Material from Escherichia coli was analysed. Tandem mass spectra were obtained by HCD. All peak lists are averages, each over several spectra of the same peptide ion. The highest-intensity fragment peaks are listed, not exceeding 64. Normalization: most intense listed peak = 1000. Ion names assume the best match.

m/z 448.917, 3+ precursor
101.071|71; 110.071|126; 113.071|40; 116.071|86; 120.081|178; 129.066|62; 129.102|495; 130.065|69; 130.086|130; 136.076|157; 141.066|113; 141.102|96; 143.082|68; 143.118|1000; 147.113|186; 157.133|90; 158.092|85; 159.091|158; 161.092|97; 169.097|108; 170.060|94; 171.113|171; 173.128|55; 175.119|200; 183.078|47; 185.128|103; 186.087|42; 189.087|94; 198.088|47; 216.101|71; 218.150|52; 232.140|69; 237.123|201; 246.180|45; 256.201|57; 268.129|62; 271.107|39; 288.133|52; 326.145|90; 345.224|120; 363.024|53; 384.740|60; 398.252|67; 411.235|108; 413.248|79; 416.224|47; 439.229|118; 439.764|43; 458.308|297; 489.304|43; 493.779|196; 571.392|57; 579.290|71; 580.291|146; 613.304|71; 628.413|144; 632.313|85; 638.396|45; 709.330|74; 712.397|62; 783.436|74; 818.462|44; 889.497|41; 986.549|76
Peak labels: 129.102 = y1-H2O, 130.086 = y1-NH3, 143.118 = a2, 147.113 = y1, 171.113 = b2, 246.180 = y2, 493.779 = y9^2+, 818.462 = y7, 889.497 = y8, 986.549 = y9
Best hit: GISTPAEDKVTVK
P(correct): 0.99
Mods: none
Elemental formula: C58H101N15O21
Calculated mass: 1343.7296 Da
Backbone bonds with an ion: 6 of 12
Source protein: Uncharacterized HTH-type transcriptional regulator YgbI (ygbI, P52598)
Taxon: Escherichia coli